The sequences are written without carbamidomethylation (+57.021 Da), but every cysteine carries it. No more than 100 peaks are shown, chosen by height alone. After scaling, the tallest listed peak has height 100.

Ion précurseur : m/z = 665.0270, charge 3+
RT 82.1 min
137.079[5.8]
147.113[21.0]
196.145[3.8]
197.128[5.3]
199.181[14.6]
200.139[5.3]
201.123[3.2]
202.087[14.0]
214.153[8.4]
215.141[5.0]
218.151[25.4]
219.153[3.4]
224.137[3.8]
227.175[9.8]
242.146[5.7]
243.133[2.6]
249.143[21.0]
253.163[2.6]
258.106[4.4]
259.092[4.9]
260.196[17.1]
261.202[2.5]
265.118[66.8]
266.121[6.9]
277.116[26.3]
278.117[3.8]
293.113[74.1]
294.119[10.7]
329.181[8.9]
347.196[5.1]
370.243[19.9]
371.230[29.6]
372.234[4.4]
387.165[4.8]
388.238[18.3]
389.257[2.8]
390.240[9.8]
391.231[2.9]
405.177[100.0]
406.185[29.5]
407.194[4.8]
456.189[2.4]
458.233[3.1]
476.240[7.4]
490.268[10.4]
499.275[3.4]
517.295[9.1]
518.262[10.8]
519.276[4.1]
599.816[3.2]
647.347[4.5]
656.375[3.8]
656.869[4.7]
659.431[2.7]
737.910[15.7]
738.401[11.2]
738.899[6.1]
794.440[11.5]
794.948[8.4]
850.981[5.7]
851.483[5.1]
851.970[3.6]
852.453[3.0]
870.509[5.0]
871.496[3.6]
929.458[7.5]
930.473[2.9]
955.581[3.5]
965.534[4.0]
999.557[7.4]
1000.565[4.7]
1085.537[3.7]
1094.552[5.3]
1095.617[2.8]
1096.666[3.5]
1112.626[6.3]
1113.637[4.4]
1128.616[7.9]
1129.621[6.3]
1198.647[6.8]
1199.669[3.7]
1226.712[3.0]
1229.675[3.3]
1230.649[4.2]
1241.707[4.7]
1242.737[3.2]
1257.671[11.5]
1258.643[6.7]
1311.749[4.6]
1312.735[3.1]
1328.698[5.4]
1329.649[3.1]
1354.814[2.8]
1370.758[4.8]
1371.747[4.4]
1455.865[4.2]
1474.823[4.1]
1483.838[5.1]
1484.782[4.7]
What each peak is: 293.113: b2+, 265.118: a2+, 218.151: y2+, 147.113: y1+, 737.910: y12++, 794.440: y13++, 294.119: b2+ 13C, 390.240: internal ILY, 329.181: y3-H2O+, 794.948: y13++ 13C, 929.458: y8+, 476.240: y4+, 266.121: a2+ 13C, 1198.647: y10+, 850.981: y14++, 200.139: y2-H2O+, 347.196: y3+, 851.483: y14++ 13C, 1370.758: b11-H2O+, 1311.749: y11+, 519.276: b4+, 656.375: y11++, 219.153: y2+ 13C, 201.123: y2-NH3+, 599.816: y10++, 458.233: y4-H2O+
Putative peptide: YEILYIIRPNIEEEAK (confidence 0.99)
Mass error: +1.2 ppm
Matched intensity: 36%
Bonds covered: 10 of 15
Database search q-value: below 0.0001
Neutral mass: 1992.059 Da
Stretches of unproven order: Y1-E2, I7-R8, P9-E12

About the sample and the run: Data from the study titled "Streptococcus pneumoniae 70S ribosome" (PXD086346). This one is from Streptococcus pneumoniae TIGR4. Recorded for this sample: strain: TIGR4; material: purified 70S ribosome; genotype: wild type; extract: in-gel trypsin digest, three gel slices. The proteins had been digested by trypsin. Mass spectrometer: Q Exactive HF.